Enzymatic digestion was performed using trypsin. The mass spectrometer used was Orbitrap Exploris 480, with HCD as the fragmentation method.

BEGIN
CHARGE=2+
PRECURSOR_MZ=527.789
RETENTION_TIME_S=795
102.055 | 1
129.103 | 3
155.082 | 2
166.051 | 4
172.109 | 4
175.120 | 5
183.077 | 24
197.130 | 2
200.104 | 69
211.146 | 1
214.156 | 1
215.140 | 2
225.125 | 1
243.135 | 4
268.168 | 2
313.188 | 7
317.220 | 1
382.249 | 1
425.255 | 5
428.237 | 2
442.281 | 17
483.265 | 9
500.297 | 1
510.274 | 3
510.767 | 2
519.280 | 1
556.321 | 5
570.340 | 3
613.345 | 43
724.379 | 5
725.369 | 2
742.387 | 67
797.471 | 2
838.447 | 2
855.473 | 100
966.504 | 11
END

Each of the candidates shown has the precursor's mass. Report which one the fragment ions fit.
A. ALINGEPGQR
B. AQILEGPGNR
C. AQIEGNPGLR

Option C.

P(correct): 0.99
Peak identities: 855.47 (y8) | 200.10 (b2) | 742.39 (y7) | 613.35 (y6) | 183.08 (b2-NH3) | 442.28 (y4) | 966.50 (y9-NH3) | 483.27 (y9-H2O 2+) | 313.19 (b3) | 175.12 (y1) | 556.32 (y5) | 425.26 (y4-NH3) | 724.38 (y7-H2O) | 243.14 (int IE) | 172.11 (a2) | 428.24 (y8 2+) | 215.14 (int IE-CO) | 268.17 (int PGL) | 155.08 (int PG) | 838.45 (y8-NH3) | 519.28 (prec-NH3 2+) | 102.06 (imm E) | 225.13 (int IE-H2O)